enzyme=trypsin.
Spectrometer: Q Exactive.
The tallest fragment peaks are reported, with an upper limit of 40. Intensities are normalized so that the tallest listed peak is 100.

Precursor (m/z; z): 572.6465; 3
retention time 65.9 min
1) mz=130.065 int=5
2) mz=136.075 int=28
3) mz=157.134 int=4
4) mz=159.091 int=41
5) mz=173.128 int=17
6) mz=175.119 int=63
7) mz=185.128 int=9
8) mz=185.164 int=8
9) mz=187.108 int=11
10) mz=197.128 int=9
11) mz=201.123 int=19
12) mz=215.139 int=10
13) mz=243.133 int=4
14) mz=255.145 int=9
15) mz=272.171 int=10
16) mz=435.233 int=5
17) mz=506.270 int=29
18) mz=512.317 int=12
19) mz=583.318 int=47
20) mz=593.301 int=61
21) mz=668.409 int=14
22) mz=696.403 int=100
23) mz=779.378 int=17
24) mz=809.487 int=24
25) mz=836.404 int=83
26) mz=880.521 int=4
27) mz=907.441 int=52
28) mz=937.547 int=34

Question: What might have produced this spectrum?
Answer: ERPTVIIAGWSAYPR
Estimated confidence: almost certain

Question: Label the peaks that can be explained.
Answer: 175.119 (y1), 272.171 (y2), 435.233 (y3), 506.270 (y4), 593.301 (y5), 779.378 (y6), 836.404 (y7), 907.441 (y8), 583.318 (b5), 696.403 (b6), 809.487 (b7), 880.521 (b8), 937.547 (b9), 255.145 (y2-NH3), 668.409 (a6), 157.134 (int. IA-CO), 173.128 (int. TV-CO), 185.128 (int. IA), 201.123 (int. TV), 136.075 (immonium Y), 159.091 (immonium W)

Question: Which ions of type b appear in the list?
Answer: b5, b6, b7, b8 and b9.